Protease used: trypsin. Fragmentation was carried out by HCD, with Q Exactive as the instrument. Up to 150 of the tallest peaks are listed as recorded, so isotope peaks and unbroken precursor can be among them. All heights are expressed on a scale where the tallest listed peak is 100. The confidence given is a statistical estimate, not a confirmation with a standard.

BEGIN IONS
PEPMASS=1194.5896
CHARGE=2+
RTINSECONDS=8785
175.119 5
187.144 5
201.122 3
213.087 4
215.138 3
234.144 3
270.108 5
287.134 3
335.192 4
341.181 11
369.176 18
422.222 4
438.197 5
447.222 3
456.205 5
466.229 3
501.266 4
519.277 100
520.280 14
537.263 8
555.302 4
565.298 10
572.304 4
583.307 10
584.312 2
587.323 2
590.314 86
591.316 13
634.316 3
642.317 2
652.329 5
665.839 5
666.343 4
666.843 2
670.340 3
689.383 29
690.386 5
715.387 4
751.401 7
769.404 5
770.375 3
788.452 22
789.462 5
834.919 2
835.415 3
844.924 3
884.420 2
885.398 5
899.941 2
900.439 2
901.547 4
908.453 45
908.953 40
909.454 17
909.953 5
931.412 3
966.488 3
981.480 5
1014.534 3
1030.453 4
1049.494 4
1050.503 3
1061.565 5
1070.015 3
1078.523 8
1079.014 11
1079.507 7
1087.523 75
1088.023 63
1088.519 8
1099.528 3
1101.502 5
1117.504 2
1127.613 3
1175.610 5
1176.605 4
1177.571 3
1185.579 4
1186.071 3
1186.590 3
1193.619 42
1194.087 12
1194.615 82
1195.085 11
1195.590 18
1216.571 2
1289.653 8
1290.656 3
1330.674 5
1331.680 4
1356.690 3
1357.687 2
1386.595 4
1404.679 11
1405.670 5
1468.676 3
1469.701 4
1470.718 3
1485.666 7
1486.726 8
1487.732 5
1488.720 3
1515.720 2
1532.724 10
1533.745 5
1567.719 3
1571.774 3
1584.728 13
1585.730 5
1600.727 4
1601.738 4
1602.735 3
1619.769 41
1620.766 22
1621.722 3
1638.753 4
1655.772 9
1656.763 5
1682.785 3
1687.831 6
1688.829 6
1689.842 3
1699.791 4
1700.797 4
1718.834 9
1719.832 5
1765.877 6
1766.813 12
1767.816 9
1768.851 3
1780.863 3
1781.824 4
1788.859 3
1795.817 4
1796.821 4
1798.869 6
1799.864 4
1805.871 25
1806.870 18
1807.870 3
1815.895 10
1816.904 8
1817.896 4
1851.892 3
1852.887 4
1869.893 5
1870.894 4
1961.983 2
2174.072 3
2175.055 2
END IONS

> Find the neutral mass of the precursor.
Mass (neutral) 2387.165 Da, computed as (m/z − 1.00728) × 2.

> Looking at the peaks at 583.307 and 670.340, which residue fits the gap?
Difference 87.033, in line with serine (S) (residue mass 87.032).

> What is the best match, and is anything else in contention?
1. TLPDGVSVSQDNNC(cam)IVVAPSTSK: 99%

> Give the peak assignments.
m/z 519.277: y5
m/z 590.314: y6
m/z 1087.523: y21++
m/z 1088.023: y21++ iso1
m/z 1619.769: y15
m/z 689.383: y7
m/z 1805.871: y17
m/z 788.452: y8
m/z 1620.766: y15 iso1
m/z 369.176: int PDGV
m/z 1806.870: y17 iso1
m/z 520.280: y5 iso1
m/z 591.316: y6 iso1
m/z 1404.679: y13
m/z 565.298: b6-H2O
m/z 1532.724: y14
m/z 583.307: b6
m/z 1718.834: y16
m/z 1289.653: y12
m/z 1078.523: y21-H2O++
m/z 1088.519: y21++ iso2
m/z 751.401: b8-H2O
m/z 1798.869: b17
m/z 187.144: a2
m/z 1719.832: y16 iso1
m/z 270.108: int PDG
m/z 690.386: y7 iso1
m/z 789.462: y8 iso1
m/z 1869.893: b18
m/z 456.205: int PDGVS
m/z 981.480: y19++
m/z 1175.610: y11
m/z 1061.565: y10
m/z 769.404: b8
m/z 652.329: b7-H2O
m/z 1699.791: b16
m/z 572.304: y6-H2O
m/z 1870.894: b18 iso1
m/z 1176.605: y11 iso1
m/z 1185.579: precursor-H2O++
m/z 422.222: y4
m/z 501.266: y5-H2O
m/z 1601.738: b15 iso1
m/z 213.087: int PD
m/z 1852.887: b18-H2O iso1
m/z 335.192: y3
m/z 1781.824: b17-NH3
m/z 1600.727: b15
m/z 1700.797: b16 iso1
m/z 1799.864: b17 iso1
m/z 1290.656: y12 iso1
m/z 1602.735: b15 iso2
m/z 1780.863: b17-H2O
m/z 1851.892: b18-H2O
m/z 1807.870: y17 iso2
m/z 670.340: b7
m/z 1099.528: b11
m/z 1186.071: precursor-H2O++ iso1
m/z 215.138: b2
m/z 234.144: y2
m/z 1788.859: y17-NH3
m/z 966.488: b10-H2O
m/z 466.229: b5-H2O
m/z 1682.785: b16-NH3
m/z 1515.720: y14-NH3
m/z 584.312: b6 iso1

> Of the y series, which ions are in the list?
y2, y3, y4, y5, y6, y7, y8, y10, y11, y12, y13, y14, y15, y16, y17, y19 and y21.

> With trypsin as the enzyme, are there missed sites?
No missed cleavages.